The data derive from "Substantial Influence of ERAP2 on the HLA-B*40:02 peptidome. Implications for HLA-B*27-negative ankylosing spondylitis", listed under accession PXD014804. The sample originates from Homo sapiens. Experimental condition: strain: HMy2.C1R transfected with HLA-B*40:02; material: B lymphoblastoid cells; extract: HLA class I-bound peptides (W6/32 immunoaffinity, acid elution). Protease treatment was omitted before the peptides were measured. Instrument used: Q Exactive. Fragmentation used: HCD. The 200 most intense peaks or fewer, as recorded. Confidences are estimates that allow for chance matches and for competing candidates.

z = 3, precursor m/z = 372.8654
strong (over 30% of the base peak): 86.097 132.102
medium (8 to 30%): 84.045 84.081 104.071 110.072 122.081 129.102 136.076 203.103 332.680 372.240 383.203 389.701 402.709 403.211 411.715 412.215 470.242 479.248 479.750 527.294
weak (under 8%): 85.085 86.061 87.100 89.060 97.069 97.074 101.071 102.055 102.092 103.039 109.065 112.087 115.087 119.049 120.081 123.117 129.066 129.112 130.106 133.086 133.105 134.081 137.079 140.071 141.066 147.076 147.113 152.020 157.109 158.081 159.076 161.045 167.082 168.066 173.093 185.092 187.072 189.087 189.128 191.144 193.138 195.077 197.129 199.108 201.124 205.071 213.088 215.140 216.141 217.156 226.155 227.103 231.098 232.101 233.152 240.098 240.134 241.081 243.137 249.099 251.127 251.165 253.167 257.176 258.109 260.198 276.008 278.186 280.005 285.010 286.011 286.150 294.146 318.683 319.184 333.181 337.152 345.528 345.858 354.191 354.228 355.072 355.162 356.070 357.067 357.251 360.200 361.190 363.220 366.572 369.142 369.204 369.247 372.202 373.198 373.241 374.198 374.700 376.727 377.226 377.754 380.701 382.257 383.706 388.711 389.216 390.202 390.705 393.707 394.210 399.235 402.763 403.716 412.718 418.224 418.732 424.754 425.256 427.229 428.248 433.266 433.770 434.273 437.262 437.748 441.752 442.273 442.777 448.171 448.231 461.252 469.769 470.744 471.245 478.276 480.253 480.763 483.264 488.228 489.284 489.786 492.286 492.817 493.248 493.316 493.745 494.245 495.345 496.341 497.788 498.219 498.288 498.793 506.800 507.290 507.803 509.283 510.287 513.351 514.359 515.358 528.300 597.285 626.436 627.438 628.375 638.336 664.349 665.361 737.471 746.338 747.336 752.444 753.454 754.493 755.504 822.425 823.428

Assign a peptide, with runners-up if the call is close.
RELAGHTGYL
Probability correct: 99%

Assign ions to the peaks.
imm E-H2O	84.05
imm L/I	86.10
imm L/I M+1	87.10
internal AG-CO	101.07
imm E	102.06
imm H	110.07
imm R-NH3	112.09
internal AG	129.07
a1	129.11
y1	132.10
y1 M+1	133.11
imm Y	136.08
imm Y M+1	137.08
internal TG-H2O	141.07
internal TG	159.08
b2	286.15
b6++	332.68
b6++ M+1	333.18
b7++	383.20
b7++ M+1	383.71
b3	399.24
b8-H2O++	402.71
b8-H2O++ M+1	403.21
b8-H2O++ M+2	403.72
b8++	411.72
b8++ M+1	412.22
b8++ M+2	412.72
b9++	493.25
b9++ M+1	493.75
b9++ M+2	494.25
b5-H2O	509.28
b5-H2O M+1	510.29
b5	527.29
b5 M+1	528.30
b6	664.35
b8	822.43
b8 M+1	823.43
Likely also present: TEEQLRPKL (3+), giving b2 231.10, y2 260.20, y3 357.25, y4 513.35, y5 626.44, y6 754.49